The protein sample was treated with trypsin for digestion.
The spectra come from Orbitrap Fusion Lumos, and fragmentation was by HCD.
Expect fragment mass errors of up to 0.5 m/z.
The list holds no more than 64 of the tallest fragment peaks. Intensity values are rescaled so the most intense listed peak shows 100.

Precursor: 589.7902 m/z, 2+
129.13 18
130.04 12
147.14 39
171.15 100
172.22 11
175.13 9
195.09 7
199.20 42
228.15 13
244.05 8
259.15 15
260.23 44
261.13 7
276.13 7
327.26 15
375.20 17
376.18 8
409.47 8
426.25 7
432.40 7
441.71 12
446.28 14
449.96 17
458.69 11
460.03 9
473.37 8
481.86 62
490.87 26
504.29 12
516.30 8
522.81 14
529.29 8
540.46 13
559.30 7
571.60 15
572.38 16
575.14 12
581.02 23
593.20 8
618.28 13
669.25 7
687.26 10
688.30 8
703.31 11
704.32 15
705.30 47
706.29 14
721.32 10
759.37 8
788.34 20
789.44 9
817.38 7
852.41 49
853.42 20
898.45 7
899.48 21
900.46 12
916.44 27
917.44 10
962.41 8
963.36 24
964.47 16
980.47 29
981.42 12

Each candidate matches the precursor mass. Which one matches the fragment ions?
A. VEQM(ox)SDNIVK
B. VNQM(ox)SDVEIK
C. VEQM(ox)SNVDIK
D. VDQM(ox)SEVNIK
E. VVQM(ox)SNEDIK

Answer E: VVQM(ox)SNEDIK. Series b and y, matched ions: 5 for A, 3 for B, 6 for C, 6 for D and 13 for E.

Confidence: very strong
Peak identities: 129.13 (y1-H2O), 147.14 (y1), 171.15 (a2), 199.20 (b2), 260.23 (y2), 327.26 (b3), 375.20 (y3), 446.28 (a4), 481.86 (y8-H2O²⁺), 490.87 (y8²⁺), 504.29 (y4), 540.46 (y9²⁺), 581.02 (p-H2O²⁺), 618.28 (y5), 705.30 (y6), 706.29 (y6 isotope), 852.41 (y7), 853.42 (y7 isotope), 962.41 (y8-H2O), 980.47 (y8), 981.42 (y8 isotope)